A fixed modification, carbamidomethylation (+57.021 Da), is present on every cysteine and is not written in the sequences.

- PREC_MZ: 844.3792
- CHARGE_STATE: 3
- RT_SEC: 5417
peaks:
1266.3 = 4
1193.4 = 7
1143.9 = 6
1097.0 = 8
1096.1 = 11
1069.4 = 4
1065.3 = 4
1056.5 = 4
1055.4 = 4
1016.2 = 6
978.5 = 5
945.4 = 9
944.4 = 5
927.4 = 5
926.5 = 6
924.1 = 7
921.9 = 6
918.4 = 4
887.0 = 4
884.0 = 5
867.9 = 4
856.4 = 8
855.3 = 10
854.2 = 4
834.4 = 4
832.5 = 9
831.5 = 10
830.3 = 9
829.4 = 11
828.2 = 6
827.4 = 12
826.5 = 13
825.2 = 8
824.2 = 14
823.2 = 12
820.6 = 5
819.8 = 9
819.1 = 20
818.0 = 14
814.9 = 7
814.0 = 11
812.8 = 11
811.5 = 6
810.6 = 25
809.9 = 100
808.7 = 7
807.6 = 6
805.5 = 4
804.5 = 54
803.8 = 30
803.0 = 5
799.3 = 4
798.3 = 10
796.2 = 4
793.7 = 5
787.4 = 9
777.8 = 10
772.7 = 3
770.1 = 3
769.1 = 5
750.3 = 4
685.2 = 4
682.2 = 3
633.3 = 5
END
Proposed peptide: AWGSEMNCDTNPLEAGLEYFVK
Probability: 90%
PTMs: only the fixed ones
Chemical formula: C111H163N27O37S2
Explained intensity: 9%
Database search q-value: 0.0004
Peak identities: 798.3 [y6], 855.3 [y7], 633.3 [y11²⁺], 803.8 [b14²⁺], 799.3 [y6 iso1]

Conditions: Conditions of this sample: material: liver. Enzymatic digestion was performed using trypsin. Which fragmentation method? CID. The fragment scans are low resolution (about ±0.5 m/z).